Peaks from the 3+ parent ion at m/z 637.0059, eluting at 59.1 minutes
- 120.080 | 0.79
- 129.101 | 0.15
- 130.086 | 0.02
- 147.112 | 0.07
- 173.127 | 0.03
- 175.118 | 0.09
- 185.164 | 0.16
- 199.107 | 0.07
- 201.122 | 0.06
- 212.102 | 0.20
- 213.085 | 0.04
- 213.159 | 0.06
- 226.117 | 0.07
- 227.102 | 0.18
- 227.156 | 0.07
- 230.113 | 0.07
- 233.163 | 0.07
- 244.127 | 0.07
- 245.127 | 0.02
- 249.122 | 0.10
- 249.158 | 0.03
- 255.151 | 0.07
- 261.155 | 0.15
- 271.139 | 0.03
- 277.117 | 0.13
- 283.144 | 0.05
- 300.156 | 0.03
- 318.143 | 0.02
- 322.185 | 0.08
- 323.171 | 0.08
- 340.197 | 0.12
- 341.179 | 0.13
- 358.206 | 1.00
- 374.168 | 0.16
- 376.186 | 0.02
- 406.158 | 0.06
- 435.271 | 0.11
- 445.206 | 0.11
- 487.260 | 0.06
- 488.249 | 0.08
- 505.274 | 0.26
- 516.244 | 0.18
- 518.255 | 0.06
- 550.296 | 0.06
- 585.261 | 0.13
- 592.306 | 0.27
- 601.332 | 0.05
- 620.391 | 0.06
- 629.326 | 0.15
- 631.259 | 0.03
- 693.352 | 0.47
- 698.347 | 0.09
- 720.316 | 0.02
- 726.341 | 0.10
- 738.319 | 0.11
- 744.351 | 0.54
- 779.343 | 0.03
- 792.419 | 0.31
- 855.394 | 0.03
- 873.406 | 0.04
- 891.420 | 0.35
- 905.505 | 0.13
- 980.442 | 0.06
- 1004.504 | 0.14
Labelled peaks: 147.112 (y1), 261.155 (y2), 358.206 (y3), 505.274 (y4), 592.306 (y5), 693.352 (y6), 792.419 (y7), 905.505 (y8), 227.102 (b2), 374.168 (b3), 445.206 (b4), 516.244 (b5), 629.326 (b6), 744.351 (b7), 891.420 (b8), 1004.504 (b9), 129.101 (y1-H2O), 130.086 (y1-NH3), 244.127 (y2-NH3), 340.197 (y3-H2O), 341.179 (y3-NH3), 488.249 (y4-NH3), 726.341 (b7-H2O), 873.406 (b8-H2O), 199.107 (a2), 601.332 (a6), 173.127 (internal VT-CO), 185.164 (internal LV-CO), 201.122 (internal VT), 212.102 (internal PN), 213.159 (internal LV), 245.127 (internal FP), 249.122 (internal EF-CO), 277.117 (internal EF), 300.156 (internal ALD), 376.186 (internal LDF), 120.080 (imm F)
Plausible peptides:
1. PEFAALDFILVTSFPNK [99%]
PTMs: none | Theoretical neutral mass: 1908.0033 Da | Precursor error: -3.9 ppm | Share of listed intensity explained: 80% | Protein match: UBX domain-containing protein 2B (UBXN2B, Q14CS0) | Location: 291-307 | Stretches of unproven order: P1-E2

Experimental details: The sample was prepared from Homo sapiens. Protease for the digest: trypsin. Note that fragmentation was by HCD.